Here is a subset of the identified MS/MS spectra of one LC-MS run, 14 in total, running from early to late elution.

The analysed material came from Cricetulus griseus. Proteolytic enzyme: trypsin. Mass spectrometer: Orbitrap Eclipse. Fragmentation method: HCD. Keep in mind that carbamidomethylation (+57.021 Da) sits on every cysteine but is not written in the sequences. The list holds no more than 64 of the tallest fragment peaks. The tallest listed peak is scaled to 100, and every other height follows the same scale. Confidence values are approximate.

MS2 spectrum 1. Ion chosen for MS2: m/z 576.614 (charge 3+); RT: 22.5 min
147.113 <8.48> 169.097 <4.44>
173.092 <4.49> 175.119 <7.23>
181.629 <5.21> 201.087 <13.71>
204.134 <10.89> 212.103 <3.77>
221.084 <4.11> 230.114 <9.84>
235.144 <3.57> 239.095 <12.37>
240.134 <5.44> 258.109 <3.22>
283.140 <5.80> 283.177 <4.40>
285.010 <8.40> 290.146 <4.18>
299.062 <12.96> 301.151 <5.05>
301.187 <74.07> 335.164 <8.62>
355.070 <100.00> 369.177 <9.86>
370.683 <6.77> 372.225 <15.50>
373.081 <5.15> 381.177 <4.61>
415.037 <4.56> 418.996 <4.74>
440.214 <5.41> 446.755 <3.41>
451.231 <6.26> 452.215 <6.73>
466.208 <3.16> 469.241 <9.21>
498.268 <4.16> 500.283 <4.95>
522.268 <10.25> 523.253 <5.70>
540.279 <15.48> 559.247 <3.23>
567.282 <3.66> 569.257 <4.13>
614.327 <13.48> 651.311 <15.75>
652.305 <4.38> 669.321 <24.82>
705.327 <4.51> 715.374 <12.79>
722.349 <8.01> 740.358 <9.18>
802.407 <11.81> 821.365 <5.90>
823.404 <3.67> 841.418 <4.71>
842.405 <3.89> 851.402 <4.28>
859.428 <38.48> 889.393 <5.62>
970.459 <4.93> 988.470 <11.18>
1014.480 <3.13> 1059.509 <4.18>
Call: QTAPAAEAEGSTNQAPGK
Probability correct: 0.99
Mods: none
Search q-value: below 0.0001
Protein match: Alpha-taxilin (Txlna, G3H949)
Position in protein: 36-53
Measured neutral mass: 1726.820 Da
Interpreted peaks:
147.113 y1
169.097 int AP
173.092 int TA
201.087 int AE
204.134 y2
212.103 b2-H2O
230.114 b2
240.134 int APA
258.109 int AEG
283.140 b3-H2O
283.177 y3-H2O
301.151 b3
301.187 y3
369.177 int PAAE
372.225 y4
381.177 b4-NH3
440.214 int PAAEA
451.231 b5-H2O
452.215 b5-NH3
469.241 b5
500.283 y5
522.268 b6-H2O
523.253 b6-NH3
540.279 b6
569.257 int PAAEAE
614.327 y6
651.311 b7-H2O
669.321 b7
715.374 y7
722.349 b8-H2O
740.358 b8
802.407 y8
841.418 y9-H2O
842.405 y9-NH3
859.428 y9
970.459 y10-H2O
988.470 y10
1059.509 y11

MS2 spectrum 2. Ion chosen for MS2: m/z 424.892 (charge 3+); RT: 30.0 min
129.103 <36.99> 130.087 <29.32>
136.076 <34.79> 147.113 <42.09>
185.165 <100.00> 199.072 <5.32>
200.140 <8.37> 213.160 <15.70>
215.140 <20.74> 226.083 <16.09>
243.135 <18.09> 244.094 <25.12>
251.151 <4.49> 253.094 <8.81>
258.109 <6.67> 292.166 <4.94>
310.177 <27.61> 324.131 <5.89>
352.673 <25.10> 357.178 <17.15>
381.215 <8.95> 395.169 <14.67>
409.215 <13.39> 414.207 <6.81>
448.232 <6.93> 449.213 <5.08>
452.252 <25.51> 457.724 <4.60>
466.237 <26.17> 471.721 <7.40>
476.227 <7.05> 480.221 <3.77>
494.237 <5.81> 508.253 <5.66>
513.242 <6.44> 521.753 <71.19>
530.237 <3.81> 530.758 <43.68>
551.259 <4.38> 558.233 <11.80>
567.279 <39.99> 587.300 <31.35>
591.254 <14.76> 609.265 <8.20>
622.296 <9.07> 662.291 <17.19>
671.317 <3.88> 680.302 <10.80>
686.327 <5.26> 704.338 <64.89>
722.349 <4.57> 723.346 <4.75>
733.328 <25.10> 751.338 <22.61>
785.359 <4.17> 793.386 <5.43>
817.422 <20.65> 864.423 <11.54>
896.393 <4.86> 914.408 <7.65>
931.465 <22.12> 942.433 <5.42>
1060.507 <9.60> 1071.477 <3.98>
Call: VIENLHDAAYK
Probability correct: 0.99
Mods: none
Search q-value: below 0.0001
Protein match: Cytochrome b-c1 complex subunit 2, mitochondrial (LOC100750822, G3IGA2)
Position in protein: 173-183
Measured neutral mass: 1271.654 Da
Interpreted peaks:
129.103 y1-H2O
130.087 y1-NH3
136.076 Imm-Y
147.113 y1
185.165 a2
213.160 b2
215.140 int IE-CO
226.083 int EN-H2O
243.135 int IE
244.094 int EN
251.151 int LH
253.094 int HD
258.109 int DAA
292.166 y2-H2O
310.177 y2
324.131 int HDA
352.673 y6++
357.178 int IEN
381.215 y3
395.169 int HDAA
409.215 y7++
452.252 y4
457.724 y8-NH3++
466.237 y8++
480.221 int NLHD
494.237 int ENLH
521.753 y9-H2O++
530.758 y9++
567.279 y5
587.300 y10++
686.327 y6-H2O
704.338 y6
817.422 y7
931.465 y8
1060.507 y9

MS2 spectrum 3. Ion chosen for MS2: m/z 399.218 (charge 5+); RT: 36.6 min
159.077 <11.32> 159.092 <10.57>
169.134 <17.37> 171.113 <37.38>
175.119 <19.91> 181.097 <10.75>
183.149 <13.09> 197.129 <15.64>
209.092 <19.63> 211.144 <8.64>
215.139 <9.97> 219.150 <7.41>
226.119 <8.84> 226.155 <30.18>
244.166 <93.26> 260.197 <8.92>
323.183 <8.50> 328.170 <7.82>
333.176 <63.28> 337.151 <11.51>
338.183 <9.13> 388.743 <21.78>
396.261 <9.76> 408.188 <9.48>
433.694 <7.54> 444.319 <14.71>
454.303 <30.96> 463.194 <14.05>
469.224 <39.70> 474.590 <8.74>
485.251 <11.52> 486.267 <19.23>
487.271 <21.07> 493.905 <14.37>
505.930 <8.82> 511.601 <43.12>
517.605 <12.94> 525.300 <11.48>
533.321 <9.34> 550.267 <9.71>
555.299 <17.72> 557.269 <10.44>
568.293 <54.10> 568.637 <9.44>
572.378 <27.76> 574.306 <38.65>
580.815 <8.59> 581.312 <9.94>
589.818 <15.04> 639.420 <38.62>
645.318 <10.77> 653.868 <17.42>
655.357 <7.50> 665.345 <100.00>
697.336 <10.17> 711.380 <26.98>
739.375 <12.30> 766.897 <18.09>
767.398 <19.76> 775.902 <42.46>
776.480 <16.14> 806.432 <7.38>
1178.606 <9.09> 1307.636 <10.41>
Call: GITGIEDKESWHGKPLPK
Probability correct: 0.99
Mods: none
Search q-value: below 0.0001
Protein match: Transketolase (Tkt, G3GUU5)
Position in protein: 247-264
Measured neutral mass: 1991.054 Da
Interpreted peaks:
159.092 Imm-W
171.113 b2
226.155 y2-H2O
244.166 y2
323.183 int HGK
388.743 y7++
396.261 int GKPL
454.303 y4
474.590 y12+++
517.605 y13+++
525.300 y9++
555.299 y14+++
574.306 y15+++
580.815 y10-H2O++
581.312 y10-NH3++
589.818 y10++
639.420 y6
653.868 y11++
711.380 y12++
766.897 y13-H2O++
767.398 y13-H2O++ isotope
775.902 y13++
776.480 y7

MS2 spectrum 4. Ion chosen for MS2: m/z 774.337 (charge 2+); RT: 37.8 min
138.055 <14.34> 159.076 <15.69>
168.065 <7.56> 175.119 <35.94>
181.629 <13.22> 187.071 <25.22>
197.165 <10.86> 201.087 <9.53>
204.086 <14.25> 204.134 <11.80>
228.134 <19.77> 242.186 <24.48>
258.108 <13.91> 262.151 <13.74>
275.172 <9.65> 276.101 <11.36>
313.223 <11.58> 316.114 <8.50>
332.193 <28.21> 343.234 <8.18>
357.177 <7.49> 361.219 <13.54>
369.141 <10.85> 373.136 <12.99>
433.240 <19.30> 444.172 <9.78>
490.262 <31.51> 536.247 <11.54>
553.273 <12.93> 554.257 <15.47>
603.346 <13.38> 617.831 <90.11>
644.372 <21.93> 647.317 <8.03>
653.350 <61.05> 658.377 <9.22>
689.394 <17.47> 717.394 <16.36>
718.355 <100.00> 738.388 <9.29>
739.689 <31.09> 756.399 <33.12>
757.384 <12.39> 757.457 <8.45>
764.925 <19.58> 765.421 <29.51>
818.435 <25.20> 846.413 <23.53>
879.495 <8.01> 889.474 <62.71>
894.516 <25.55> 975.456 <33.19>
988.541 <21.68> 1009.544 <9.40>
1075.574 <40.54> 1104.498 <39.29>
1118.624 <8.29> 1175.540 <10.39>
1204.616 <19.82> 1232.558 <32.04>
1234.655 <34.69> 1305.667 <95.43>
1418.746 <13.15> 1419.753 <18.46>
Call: DAEGAEEQPMEVSR
Probability correct: 0.99
Mods: none
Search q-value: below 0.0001
Protein match: Condensin-2 complex subunit H2 (Ncaph2, G3I2W4)
Position in protein: 216-229
Measured neutral mass: 1546.659 Da
Interpreted peaks:
159.076 a2
175.119 y1
187.071 b2
258.108 int AEG
262.151 y2
316.114 b3
361.219 y3
373.136 b4
444.172 b5
490.262 y4
718.355 y6
846.413 y7
975.456 y8
1104.498 y9
1175.540 y10
1232.558 y11

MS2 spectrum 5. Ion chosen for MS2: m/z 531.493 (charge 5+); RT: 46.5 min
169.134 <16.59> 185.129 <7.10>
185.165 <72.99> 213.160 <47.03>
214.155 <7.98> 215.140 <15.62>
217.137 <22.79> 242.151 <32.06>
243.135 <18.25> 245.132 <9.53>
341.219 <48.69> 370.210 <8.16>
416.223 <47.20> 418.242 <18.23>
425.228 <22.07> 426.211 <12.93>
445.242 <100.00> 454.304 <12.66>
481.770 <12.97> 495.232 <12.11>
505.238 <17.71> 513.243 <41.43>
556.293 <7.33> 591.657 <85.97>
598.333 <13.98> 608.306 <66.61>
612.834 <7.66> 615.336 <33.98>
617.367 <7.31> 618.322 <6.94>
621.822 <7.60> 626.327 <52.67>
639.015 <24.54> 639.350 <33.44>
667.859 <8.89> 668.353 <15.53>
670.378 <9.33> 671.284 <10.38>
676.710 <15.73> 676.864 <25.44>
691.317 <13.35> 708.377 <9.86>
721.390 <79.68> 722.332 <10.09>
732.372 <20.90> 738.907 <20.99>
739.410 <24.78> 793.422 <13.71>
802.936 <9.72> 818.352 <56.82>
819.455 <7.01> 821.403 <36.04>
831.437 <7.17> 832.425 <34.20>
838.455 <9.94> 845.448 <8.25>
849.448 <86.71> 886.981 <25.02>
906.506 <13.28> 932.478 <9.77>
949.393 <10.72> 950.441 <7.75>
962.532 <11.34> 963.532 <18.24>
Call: RGPDSILAAPAQHQERPGAVAIGSVR
Probability correct: 0.90
Mods: none
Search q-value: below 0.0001
Measured neutral mass: 2652.429 Da
Interpreted peaks:
242.151 int AVA
370.210 b7++
418.242 y4
426.211 b4
495.232 b5-H2O
513.243 b5
591.657 y17+++
598.333 a6
615.336 y18+++
626.327 b6
639.015 y19+++
639.350 y19+++ isotope
670.378 y13++
676.710 y20+++
691.317 int PAQHQE
708.377 b21+++
738.907 y14++
739.410 b7
793.422 b8-NH3
802.936 y15++
838.455 y16++
886.981 y17++
932.478 b18-H2O++
Probably co-isolated: VLQLYPSNK, charge 2, m/z 531.30; its peaks: b2 213.160, b3 341.219, y4 445.242, b4 454.304, y5 608.306, b5 617.367, y6 721.390, y7 849.448, y8 962.532

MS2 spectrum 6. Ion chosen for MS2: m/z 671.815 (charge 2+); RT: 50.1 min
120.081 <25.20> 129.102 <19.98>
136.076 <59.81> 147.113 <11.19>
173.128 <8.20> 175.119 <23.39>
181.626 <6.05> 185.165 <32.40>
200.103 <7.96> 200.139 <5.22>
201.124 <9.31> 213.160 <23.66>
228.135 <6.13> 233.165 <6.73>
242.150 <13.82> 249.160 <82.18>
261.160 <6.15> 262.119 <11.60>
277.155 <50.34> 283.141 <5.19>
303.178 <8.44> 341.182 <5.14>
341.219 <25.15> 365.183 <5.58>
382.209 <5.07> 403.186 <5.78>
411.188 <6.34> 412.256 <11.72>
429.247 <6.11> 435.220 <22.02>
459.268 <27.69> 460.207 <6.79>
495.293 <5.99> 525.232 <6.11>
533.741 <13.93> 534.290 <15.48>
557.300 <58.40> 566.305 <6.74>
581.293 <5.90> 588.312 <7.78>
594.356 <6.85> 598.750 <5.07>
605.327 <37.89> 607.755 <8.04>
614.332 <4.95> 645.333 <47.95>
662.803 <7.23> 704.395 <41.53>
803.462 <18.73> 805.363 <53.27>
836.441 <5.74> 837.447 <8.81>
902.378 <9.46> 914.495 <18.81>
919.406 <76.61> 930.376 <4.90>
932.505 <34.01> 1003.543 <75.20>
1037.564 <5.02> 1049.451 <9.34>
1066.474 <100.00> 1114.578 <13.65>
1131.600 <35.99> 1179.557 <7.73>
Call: YLFNCGEGVQR
Probability correct: 0.99
Mods: only the fixed ones
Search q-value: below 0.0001
Protein match: Zinc phosphodiesterase ELAC protein 2 (Elac2, A0A9J7GFK2)
Position in protein: 77-87
Measured neutral mass: 1341.615 Da
Interpreted peaks:
120.081 Imm-F
136.076 Imm-Y
175.119 y1
200.139 int VQ-CO
228.135 int VQ
233.165 int LF-CO
249.160 a2
261.160 int LF
262.119 int FN
277.155 b2
303.178 y2
403.186 y7++
459.268 y4
460.207 y8++
525.232 y9-NH3++
533.741 y9++
588.312 y5
645.333 y6
662.803 p-H2O++
805.363 y7
902.378 y8-NH3
919.406 y8
1049.451 y9-NH3
1066.474 y9
1179.557 y10

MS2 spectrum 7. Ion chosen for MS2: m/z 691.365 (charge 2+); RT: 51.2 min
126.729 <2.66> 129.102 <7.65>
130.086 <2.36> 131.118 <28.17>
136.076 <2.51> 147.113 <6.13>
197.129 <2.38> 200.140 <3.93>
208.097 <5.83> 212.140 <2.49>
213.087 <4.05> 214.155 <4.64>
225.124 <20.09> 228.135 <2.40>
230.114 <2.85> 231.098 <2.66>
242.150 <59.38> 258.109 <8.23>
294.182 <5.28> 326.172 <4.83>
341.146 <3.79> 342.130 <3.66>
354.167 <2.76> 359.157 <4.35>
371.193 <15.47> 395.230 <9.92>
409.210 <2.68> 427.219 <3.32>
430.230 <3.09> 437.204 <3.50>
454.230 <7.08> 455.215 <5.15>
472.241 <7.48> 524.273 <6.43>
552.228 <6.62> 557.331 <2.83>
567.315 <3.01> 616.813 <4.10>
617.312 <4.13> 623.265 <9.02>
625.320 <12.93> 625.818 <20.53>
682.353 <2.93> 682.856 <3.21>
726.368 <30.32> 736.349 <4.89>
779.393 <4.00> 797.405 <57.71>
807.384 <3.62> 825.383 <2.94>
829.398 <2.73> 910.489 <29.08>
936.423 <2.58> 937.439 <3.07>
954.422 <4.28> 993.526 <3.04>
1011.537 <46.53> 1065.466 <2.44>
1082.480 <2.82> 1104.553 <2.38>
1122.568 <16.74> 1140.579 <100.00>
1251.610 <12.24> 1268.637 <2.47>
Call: LQETLATTETFK
Probability correct: 0.99
Mods: none
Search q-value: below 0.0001
Protein match: long-chain-fatty-acid--CoA ligase (Slc27a3, G3HC13)
Position in protein: 610-621
Measured neutral mass: 1380.715 Da
Interpreted peaks:
129.102 y1-H2O
130.086 y1-NH3
147.113 y1
213.087 int ET-H2O
214.155 a2
225.124 b2-NH3
230.114 int QE-CO
231.098 int ET
242.150 b2
258.109 int QE
294.182 y2
341.146 int QET-H2O
354.167 b3-NH3
359.157 int QET
371.193 b3
395.230 y3
454.230 b4-H2O
455.215 b4-NH3
472.241 b4
524.273 y4
567.315 b5-H2O
625.320 y5
625.818 y11-H2O++
682.856 p-NH3++
726.368 y6
779.393 y7-H2O
797.405 y7
910.489 y8
993.526 y9-H2O
1011.537 y9
1122.568 y10-H2O
1140.579 y10
1251.610 y11-NH3
1268.637 y11

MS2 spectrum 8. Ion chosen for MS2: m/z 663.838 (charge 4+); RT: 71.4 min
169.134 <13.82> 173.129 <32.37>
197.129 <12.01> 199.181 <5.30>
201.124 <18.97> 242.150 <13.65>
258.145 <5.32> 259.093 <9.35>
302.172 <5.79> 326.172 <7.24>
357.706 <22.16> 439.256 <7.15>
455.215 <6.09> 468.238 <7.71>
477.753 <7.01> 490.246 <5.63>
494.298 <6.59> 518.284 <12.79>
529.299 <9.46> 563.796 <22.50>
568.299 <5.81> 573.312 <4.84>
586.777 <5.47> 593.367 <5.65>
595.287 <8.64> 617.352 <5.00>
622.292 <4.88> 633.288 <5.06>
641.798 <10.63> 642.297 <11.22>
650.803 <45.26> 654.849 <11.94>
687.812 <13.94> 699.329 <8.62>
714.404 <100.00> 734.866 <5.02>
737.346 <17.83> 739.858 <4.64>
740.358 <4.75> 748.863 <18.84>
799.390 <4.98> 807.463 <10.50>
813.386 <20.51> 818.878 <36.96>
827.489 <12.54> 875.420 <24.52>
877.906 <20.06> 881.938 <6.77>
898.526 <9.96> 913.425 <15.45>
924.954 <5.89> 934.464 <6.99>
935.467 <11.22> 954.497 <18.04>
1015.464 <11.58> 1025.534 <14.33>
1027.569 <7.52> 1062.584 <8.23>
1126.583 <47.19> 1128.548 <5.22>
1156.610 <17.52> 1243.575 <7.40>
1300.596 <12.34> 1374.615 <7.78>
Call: EKVWAHYEEQPVEEALPVLEEK
Probability correct: 0.98
Mods: none
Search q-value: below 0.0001
Measured neutral mass: 2651.323 Da
Interpreted peaks:
169.134 int PV-CO
197.129 int PV
258.145 b2
259.093 int EE
326.172 int PVE
357.706 y6++
439.256 int PVLE
455.215 int PVEE
518.284 y4
568.299 int PVLEE
586.777 b9++
617.352 y5
641.798 b10-H2O++
642.297 b10-H2O++ isotope
650.803 b10++
699.329 b11++
714.404 y6
739.858 b12-H2O++
740.358 b12-H2O++ isotope
748.863 b12++
813.386 b13++
827.489 y7
877.906 b14++
898.526 y8
913.425 b15++
1027.569 y9
1156.610 y10
1300.596 b10
Probably co-isolated: TVTAM(ox)DVVYALK, charge 2, m/z 663.85; its peaks: b2 201.124, b3 302.172, y4 494.298, y5 593.367, y7 807.463, y8 954.497, y9 1025.534, y10 1126.583

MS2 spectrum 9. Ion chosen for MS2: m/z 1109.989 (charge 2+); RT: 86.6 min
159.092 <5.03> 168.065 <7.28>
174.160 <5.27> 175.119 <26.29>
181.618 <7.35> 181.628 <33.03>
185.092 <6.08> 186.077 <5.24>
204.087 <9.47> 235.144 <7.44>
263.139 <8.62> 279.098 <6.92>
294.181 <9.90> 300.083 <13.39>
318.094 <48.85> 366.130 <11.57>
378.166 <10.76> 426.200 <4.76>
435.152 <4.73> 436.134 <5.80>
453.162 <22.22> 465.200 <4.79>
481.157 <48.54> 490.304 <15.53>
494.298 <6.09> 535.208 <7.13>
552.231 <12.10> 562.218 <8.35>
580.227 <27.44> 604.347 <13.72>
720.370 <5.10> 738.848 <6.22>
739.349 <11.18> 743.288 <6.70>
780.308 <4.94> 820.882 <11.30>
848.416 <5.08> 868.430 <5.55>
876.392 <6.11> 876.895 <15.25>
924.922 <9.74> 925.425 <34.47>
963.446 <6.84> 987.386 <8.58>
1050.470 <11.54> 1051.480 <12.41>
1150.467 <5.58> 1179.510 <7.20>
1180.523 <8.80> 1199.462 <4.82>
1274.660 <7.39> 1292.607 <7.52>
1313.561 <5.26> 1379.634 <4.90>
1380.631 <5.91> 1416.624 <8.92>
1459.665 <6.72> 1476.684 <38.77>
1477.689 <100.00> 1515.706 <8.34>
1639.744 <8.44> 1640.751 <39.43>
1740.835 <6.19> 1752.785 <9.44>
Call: DSDYVYPSLESDEDNPVFK
Probability correct: 0.99
Mods: none
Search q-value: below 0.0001
Measured neutral mass: 2217.963 Da
Interpreted peaks:
294.181 y2
300.083 b3-H2O
318.094 b3
366.130 int SDY
378.166 int DYV
426.200 int YVY
453.162 a4
465.200 int SDYV
481.157 b4
490.304 y4
552.231 a5
562.218 b5-H2O
580.227 b5
604.347 y5
738.848 y13++
743.288 b6
848.416 y7
963.446 y8
1050.470 y9
1051.480 y9 isotope
1179.510 y10
1180.523 y10 isotope
1292.607 y11
1379.634 y12
1380.631 y12 isotope
1459.665 y13-NH3
1476.684 y13
1639.744 y14

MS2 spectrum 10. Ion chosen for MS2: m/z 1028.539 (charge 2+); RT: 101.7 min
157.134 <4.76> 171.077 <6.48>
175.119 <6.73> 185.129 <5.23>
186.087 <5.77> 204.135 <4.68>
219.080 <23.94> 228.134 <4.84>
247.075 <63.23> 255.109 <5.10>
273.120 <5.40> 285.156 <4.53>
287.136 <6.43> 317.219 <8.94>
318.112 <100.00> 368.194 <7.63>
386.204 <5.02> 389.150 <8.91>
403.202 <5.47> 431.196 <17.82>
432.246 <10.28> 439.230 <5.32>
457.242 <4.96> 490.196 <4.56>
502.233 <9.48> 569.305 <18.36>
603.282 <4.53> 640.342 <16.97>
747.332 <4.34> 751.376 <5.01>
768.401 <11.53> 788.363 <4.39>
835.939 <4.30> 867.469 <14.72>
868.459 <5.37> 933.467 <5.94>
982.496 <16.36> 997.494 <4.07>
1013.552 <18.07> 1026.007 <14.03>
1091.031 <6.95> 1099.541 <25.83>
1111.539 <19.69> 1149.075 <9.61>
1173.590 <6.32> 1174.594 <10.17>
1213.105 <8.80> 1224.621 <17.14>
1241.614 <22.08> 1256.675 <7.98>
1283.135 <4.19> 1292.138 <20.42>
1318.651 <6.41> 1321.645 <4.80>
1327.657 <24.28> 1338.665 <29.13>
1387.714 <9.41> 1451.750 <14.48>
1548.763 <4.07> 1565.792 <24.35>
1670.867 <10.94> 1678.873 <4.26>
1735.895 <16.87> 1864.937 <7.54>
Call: GQSLPSVMGSVPEGILEDIK
Probability correct: 0.90
Mods: none
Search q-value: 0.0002
Measured neutral mass: 2055.063 Da
Interpreted peaks:
186.087 b2
255.109 b3-H2O
273.120 b3
368.194 b4-H2O
386.204 b4
835.939 y16++
1013.552 y9
1256.675 y12
1387.714 y13
1670.867 y16

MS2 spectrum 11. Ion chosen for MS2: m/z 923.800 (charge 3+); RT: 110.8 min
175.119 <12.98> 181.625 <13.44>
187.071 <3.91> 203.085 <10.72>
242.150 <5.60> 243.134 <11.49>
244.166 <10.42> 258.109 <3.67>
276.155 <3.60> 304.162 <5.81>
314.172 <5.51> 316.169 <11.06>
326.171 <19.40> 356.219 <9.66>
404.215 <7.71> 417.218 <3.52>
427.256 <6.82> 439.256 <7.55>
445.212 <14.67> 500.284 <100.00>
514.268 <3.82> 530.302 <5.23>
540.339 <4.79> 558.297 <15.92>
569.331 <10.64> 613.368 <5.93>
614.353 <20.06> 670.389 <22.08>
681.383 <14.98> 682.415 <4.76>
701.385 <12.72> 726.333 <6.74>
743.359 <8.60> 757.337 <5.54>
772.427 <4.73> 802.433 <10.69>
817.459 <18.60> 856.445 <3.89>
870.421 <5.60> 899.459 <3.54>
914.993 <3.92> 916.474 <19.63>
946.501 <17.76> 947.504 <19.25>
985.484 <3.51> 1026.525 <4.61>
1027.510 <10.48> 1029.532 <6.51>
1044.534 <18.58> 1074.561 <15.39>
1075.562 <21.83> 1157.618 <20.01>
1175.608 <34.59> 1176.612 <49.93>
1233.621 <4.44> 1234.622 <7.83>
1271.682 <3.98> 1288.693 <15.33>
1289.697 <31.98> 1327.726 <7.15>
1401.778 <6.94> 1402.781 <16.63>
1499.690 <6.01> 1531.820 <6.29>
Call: GEESLNILEEQAEGIIQNTSPLGAEK
Probability correct: 0.99
Mods: none
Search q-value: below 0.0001
Protein match: Nesprin-3 (Syne3, G3HZ73)
Position in protein: 272-297
Measured neutral mass: 2768.378 Da
Interpreted peaks:
187.071 b2
242.150 int LGA
258.109 int AEG
276.155 y2
356.219 int ILE
404.215 y4
614.353 y6
701.385 y7
726.333 b7-NH3
743.359 b7
802.433 y8
856.445 b8
916.474 y9
985.484 b9
1026.525 y10-H2O
1027.510 y10-NH3
1044.534 y10
1157.618 y11
1175.608 y22-NH3++
1327.726 y13
1499.690 b14

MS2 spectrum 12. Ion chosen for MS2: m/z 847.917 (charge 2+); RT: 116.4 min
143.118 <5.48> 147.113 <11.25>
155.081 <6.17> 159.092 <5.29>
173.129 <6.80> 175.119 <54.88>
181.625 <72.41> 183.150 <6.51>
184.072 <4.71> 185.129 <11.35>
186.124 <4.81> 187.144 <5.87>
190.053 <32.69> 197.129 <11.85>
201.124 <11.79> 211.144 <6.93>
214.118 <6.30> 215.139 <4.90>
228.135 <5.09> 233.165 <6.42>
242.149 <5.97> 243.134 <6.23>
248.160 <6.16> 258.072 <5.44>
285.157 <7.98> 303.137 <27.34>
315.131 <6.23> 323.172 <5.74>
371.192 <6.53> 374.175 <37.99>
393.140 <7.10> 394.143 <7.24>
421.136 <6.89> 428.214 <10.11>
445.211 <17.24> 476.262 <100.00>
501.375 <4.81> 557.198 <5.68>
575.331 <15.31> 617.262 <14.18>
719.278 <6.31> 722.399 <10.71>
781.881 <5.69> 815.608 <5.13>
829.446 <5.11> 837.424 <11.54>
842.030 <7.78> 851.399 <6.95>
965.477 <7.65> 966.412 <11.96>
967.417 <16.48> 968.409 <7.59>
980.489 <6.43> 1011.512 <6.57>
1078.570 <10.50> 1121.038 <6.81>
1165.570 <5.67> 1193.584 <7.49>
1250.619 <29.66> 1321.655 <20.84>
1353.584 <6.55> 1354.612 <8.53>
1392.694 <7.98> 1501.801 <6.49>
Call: (ac)-M(ox)IAAGDLQDFVPFGR
Probability correct: 0.99
Mods: acetylation on the N-terminus and oxidation on M1
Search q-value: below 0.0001
Measured neutral mass: 1693.819 Da
Interpreted peaks:
175.119 y1
185.129 int IA
190.053 b1
197.129 int VP
242.149 int LQ
303.137 b2
315.131 int AAGD
374.175 b3
445.211 b4
476.262 y4
575.331 y5
617.262 b6
722.399 y6
837.424 y7
965.477 y8
1078.570 y9
1250.619 y11
1321.655 y12
1392.694 y13

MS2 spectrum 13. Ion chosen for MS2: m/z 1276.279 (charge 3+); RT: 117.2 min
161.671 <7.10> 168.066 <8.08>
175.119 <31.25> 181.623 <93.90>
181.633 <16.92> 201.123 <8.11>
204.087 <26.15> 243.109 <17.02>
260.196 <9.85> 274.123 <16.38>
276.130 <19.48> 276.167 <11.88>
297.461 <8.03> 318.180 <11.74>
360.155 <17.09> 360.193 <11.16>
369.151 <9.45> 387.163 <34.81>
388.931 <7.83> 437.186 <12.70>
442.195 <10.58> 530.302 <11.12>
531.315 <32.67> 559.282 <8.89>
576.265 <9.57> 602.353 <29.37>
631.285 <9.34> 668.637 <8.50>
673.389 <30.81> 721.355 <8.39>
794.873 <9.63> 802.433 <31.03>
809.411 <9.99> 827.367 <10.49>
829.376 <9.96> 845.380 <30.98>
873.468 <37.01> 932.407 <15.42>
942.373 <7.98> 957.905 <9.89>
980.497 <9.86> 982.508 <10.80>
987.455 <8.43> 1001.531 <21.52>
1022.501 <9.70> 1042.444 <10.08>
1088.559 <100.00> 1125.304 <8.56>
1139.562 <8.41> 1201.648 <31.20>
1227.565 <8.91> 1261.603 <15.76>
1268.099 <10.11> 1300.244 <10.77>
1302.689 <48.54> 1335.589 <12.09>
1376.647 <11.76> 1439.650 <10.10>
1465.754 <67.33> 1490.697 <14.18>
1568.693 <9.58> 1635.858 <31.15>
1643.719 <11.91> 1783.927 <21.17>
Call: GSNQPFDVSAFNASYSDSGLFGIYTISQAEAAGDVIK
Probability correct: 0.90
Mods: none
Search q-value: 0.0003
Protein match: Cytochrome b-c1 complex subunit 2, mitochondrial (LOC100750822, G3IGA2)
Position in protein: 316-352
Measured neutral mass: 3825.815 Da
Interpreted peaks:
201.123 int IS
243.109 int NQ
260.196 y2
318.180 int GLF
360.155 int PFD
369.151 b4-H2O
387.163 b4
531.315 y5
602.353 y6
631.285 b6
673.389 y7
802.433 y8
827.367 b8-H2O
845.380 b8
873.468 y9
932.407 b9
1001.531 y10
1088.559 y11
1201.648 y12
1302.689 y13
1335.589 b13
1465.754 y14
1635.858 y16

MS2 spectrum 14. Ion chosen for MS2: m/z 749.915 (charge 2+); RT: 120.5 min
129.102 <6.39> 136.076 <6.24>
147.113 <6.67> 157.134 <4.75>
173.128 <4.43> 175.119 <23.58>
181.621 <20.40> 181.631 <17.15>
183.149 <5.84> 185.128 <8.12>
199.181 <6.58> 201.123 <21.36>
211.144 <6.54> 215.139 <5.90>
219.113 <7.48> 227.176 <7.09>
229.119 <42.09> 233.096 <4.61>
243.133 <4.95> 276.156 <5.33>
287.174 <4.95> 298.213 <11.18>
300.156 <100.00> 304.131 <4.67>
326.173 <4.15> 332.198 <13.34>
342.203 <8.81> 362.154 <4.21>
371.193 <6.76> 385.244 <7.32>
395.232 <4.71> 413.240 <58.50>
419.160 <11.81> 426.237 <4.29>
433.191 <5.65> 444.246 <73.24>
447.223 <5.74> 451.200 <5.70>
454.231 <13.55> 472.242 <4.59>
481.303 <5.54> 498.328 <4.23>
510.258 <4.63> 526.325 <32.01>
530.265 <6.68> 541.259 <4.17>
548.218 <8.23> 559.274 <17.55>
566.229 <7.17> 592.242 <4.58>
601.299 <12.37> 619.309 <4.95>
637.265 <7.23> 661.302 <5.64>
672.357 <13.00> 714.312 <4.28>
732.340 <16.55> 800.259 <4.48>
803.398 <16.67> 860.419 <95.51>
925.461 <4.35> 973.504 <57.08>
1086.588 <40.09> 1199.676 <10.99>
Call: DLAILLGMLDPAEK
Probability correct: 0.99
Mods: none
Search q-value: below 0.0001
Measured neutral mass: 1497.815 Da
Interpreted peaks:
129.102 y1-H2O
147.113 y1
157.134 int LA-CO
185.128 int LA
199.181 int IL-CO
201.123 a2
227.176 int IL
229.119 b2
276.156 y2
298.213 int LAI
300.156 b3
326.173 int LDP
385.244 a4
395.232 b4-H2O
413.240 b4
426.237 y4-H2O
444.246 y4
498.328 a5
526.325 b5
541.259 y5-H2O
559.274 y5
672.357 y6
803.398 y7
860.419 y8
973.504 y9
1086.588 y10
1199.676 y11